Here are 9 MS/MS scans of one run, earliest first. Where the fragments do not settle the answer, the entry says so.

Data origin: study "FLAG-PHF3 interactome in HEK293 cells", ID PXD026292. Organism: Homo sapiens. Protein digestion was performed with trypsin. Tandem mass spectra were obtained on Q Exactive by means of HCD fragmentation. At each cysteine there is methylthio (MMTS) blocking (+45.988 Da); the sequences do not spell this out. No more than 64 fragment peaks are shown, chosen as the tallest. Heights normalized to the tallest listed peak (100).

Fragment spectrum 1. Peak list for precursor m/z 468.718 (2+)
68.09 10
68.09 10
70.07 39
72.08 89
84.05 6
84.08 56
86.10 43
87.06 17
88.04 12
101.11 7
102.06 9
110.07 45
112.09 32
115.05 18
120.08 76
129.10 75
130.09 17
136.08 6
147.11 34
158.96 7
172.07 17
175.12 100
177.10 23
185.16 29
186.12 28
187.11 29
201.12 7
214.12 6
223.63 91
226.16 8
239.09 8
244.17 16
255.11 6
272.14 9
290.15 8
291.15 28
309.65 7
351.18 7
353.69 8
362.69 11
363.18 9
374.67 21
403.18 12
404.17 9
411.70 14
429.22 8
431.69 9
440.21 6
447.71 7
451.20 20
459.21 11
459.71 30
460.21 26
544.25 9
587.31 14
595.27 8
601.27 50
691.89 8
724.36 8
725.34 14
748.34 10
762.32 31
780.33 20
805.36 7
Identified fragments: 175.12: y(1); 290.15: y(2); 309.65: y(5)++; 411.70: y(7)++; 440.21: y(8)++; 115.05: b(2); 172.07: b(3); 762.32: b(8); 272.14: y(2)-H2O; 429.22: y(3)-NH3; 544.25: y(4)-NH3; 601.27: y(5)-NH3; 748.34: y(6)-NH3; 374.67: y(6)-NH3++; 805.36: y(7)-NH3; 403.18: y(7)-NH3++; 431.69: y(8)-NH3++; 87.06: a(2); 459.71: prec-H2O++; 460.21: prec-NH3++; 88.04: D immonium; 112.09: R-NH3 immonium; 120.08: F immonium
Proposed sequence: GGGFGDRDR
Probability: 0.90
Elemental formula: C37H57N15O14; Intensity explained: 37%; Measured neutral mass: 935.421 Da; Stretches of unproven order: G5-R7

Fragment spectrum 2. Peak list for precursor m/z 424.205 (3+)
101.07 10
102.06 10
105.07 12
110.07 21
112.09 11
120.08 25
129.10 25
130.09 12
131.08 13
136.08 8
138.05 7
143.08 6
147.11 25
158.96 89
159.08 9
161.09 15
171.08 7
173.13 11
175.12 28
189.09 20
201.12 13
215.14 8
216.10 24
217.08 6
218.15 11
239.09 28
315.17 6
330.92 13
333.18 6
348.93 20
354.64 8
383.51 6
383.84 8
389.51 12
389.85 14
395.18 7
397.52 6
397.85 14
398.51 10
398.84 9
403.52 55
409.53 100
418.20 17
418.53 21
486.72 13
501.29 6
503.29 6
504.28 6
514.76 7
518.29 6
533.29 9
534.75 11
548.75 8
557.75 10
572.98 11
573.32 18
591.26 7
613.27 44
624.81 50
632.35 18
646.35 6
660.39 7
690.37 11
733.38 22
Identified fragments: nothing assigned
Proposed sequence: no confident match
Measured neutral mass: 1269.593 Da

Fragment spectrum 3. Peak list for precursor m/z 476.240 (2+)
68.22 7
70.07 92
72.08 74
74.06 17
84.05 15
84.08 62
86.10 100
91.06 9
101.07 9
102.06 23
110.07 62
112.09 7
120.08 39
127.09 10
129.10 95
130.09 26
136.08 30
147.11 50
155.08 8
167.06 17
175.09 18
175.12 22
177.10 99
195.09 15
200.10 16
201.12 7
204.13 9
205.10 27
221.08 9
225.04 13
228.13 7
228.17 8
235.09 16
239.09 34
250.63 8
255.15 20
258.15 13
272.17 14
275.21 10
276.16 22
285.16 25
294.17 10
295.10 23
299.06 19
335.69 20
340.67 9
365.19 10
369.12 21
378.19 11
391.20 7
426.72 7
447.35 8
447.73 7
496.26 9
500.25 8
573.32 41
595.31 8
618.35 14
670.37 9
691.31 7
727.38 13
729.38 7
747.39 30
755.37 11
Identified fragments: 147.11: y(1); 275.21: y(2); 618.35: y(5); 747.39: y(6); 447.73: y(7)++; 205.10: b(2); 129.10: y(1)-H2O; 130.09: y(1)-NH3; 729.38: y(6)-H2O; 365.19: y(6)-H2O++; 177.10: a(2); 72.08: V immonium; 84.05: E-H2O immonium; 84.08: K-NH3 immonium; 102.06: E immonium; 120.08: F immonium
Proposed sequence: GFEDEVKK
Probability: 0.75
Measured neutral mass: 950.465 Da

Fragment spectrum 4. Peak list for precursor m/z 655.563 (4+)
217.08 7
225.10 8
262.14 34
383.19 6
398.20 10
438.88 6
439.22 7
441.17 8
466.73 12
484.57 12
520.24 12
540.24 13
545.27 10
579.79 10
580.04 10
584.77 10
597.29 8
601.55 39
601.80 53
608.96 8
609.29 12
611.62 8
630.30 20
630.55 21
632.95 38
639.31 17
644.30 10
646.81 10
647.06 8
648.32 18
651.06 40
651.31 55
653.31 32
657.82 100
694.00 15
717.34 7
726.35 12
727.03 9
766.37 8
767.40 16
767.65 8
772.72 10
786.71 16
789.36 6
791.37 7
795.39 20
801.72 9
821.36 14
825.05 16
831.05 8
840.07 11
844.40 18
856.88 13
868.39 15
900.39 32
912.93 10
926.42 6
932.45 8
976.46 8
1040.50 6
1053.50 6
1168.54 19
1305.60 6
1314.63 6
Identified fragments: nothing assigned
Proposed sequence: unknown
Measured neutral mass: 2618.223 Da

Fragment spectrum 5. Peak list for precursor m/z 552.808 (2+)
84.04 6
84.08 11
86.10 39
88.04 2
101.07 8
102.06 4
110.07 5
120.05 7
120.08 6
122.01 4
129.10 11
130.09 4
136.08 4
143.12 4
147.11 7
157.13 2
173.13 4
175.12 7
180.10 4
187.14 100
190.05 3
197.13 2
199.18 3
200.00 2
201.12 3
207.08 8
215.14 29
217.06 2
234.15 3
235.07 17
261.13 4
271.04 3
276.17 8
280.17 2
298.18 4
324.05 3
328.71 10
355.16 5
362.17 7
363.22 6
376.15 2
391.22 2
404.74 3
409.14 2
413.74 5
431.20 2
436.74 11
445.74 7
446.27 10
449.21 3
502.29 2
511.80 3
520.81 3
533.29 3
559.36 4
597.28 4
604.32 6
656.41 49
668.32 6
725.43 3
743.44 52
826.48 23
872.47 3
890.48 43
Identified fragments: nothing assigned
Proposed sequence: no peptide assigned
Measured neutral mass: 1103.601 Da

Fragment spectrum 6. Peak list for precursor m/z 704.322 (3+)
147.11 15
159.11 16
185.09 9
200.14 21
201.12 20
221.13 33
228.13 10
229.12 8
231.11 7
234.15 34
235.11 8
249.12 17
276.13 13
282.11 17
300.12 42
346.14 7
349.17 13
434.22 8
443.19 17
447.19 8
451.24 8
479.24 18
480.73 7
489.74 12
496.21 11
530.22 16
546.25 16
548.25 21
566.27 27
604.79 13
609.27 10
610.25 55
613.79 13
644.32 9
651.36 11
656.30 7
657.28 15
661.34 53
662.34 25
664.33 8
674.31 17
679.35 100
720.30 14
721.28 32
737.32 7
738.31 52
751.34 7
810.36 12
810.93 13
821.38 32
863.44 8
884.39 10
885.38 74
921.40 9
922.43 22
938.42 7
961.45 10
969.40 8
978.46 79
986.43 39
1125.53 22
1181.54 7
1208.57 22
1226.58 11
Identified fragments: nothing assigned
Proposed sequence: none found
Measured neutral mass: 2109.944 Da

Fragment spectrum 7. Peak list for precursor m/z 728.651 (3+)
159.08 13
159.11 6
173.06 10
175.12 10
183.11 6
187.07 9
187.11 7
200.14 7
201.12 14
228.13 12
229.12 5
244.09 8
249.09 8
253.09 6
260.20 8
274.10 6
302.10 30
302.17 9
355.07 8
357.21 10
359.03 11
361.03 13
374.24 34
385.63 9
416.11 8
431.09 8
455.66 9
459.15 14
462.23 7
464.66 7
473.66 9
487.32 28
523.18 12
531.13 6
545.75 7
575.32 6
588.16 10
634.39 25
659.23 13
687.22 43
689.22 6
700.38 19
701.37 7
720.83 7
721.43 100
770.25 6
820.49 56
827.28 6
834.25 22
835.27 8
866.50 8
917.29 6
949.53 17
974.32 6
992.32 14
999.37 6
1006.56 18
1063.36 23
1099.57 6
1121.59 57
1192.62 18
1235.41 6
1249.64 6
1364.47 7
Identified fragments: nothing assigned
Proposed sequence: no reliable match
Measured neutral mass: 2182.931 Da

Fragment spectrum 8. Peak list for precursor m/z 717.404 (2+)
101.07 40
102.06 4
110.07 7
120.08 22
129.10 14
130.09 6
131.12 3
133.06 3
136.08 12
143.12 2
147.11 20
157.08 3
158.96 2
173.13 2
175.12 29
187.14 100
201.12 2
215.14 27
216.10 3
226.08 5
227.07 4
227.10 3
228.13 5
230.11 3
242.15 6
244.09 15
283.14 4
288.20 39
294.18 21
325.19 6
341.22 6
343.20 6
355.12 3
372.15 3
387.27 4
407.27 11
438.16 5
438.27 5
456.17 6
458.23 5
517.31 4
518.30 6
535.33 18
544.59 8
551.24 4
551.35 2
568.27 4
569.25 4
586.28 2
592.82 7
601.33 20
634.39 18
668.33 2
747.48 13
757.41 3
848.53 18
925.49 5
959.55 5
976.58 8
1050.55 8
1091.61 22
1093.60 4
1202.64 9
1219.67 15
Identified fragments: nothing assigned
Proposed sequence: unidentified
Measured neutral mass: 1432.793 Da

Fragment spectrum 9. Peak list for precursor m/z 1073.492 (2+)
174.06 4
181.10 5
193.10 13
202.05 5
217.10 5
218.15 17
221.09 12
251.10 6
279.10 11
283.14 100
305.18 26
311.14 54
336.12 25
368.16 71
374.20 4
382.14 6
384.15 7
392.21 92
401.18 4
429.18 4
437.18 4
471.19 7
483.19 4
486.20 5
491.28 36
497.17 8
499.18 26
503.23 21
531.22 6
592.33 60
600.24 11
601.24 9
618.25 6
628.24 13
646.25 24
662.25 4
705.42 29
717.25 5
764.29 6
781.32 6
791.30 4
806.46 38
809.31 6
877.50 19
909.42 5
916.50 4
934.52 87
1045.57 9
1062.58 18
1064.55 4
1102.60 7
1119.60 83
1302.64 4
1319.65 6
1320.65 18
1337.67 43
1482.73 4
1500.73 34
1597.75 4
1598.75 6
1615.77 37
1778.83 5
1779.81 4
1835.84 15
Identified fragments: nothing assigned
Proposed sequence: unassigned
Measured neutral mass: 2144.969 Da